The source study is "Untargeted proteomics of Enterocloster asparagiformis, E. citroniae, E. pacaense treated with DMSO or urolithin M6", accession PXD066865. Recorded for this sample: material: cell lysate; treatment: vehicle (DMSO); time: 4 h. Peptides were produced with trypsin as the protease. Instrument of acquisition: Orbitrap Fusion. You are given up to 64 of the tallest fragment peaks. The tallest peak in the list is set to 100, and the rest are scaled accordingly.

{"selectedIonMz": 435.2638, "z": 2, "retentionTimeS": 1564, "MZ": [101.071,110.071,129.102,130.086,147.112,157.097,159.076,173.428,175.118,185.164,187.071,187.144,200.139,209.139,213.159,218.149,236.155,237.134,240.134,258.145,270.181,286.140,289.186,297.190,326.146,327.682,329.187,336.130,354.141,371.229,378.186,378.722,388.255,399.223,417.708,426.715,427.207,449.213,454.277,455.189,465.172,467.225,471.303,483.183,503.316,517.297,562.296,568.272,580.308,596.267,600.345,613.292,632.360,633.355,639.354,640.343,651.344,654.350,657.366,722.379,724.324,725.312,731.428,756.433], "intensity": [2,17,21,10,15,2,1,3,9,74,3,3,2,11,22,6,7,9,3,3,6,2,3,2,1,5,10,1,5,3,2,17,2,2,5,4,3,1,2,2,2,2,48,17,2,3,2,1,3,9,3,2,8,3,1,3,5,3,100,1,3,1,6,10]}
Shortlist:
* LVGEPAKR (confidence 99%)
PTMs: none | Formula: C38H68N12O11 | Calculated mass: 868.5131 Da | Precursor mass error: -0.0 ppm | Intensity explained: 65%
Assigned peaks: 129.102: internal VG-CO | 157.097: internal VG | 159.076: internal GE-CO | 175.118: y1 | 185.164: a2 | 187.071: internal GE | 200.139: internal AK | 213.159: b2 | 236.155: y4^2 | 270.181: b3 | 286.140: internal VGE | 297.190: internal PAK | 329.187: y6^2 | 371.229: a4 | 378.722: y7^2 | 399.223: b4 | 454.277: y4-NH3 | 471.303: y4 | 600.345: y5 | 639.354: y6-H2O | 640.343: y6-NH3 | 657.366: y6 | 756.433: y7
Probably mixed in: HVETLAAK, charge 2, m/z 434.75; its peaks: 147.112: y1 | 218.149: y2 | 237.134: b2 | 289.186: y3 | 467.225: b4 | 503.316: y5 | 580.308: b5 | 632.360: y6 | 651.344: b6 | 722.379: b7 | 731.428: y7